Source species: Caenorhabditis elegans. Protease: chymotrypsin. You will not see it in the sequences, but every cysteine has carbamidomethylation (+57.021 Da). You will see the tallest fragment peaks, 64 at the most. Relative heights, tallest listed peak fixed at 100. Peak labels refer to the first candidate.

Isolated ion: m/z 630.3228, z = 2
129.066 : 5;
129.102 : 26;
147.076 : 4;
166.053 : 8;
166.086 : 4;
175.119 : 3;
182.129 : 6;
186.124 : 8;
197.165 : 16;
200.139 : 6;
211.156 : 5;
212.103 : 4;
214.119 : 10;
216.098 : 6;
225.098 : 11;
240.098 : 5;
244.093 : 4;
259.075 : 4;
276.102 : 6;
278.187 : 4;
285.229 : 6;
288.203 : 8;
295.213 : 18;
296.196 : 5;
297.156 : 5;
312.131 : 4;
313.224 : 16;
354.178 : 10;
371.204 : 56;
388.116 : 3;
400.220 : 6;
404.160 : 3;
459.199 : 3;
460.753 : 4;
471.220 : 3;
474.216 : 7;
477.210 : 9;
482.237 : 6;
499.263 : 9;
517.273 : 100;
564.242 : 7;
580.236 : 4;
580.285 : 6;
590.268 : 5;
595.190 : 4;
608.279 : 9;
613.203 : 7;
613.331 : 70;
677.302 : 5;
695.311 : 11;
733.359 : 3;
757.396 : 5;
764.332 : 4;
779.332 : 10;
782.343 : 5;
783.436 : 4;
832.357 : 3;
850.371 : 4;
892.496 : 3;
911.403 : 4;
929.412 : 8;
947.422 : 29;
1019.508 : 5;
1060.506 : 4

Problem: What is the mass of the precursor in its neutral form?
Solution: Evaluating 2 × (m/z − 1.00728) gives 1258.631 Da.

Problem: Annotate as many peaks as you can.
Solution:
y1: 166.09
b2-18: 182.13
b2: 200.14
a3: 285.23
b3-18: 295.21
b3-17: 296.20
int. SHS: 312.13
b3: 313.22
y4-18: 459.20
b9(2+): 460.75
int. PASQS: 471.22
y9(2+): 474.22
y4: 477.21
y5: 564.24
int. PASQSH: 608.28
y7: 779.33
b8: 783.44
y8-18: 832.36
y8: 850.37
y9-18: 929.41
y9: 947.42
y10: 1060.51

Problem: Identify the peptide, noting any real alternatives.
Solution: KALPASQSHSSF
Confidence: 99%

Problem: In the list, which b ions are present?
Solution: b2, b3, b8 and b9.